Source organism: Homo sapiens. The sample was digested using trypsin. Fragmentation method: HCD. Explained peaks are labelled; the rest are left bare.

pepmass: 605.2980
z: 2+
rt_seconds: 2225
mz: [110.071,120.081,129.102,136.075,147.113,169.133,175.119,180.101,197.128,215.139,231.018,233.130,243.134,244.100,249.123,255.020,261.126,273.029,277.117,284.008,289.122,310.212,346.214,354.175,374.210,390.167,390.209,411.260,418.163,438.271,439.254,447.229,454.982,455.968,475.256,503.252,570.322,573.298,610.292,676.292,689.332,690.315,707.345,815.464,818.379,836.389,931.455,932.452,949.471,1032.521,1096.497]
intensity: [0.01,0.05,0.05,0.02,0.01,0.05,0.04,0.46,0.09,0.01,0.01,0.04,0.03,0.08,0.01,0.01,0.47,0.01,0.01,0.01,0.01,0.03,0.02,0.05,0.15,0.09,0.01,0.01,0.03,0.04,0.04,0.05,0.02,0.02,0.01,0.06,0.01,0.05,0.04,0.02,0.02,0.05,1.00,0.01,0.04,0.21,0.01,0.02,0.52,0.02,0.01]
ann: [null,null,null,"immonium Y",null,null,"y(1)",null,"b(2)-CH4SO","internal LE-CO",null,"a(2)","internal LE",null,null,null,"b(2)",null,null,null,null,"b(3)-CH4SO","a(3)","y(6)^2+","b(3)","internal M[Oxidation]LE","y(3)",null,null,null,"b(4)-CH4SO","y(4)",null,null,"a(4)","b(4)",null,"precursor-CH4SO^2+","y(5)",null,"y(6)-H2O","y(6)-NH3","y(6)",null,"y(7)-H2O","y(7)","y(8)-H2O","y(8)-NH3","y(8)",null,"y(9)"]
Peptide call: LM[Oxidation]LEPYGSQR, near certain
Mass error: -3.7 ppm
Intensity explained: 76%
Cleavages seen: 8 of 9
Source protein: Mediator of RNA polymerase II transcription subunit 13 (MED13, Q9UHV7)
Residues: 1358-1367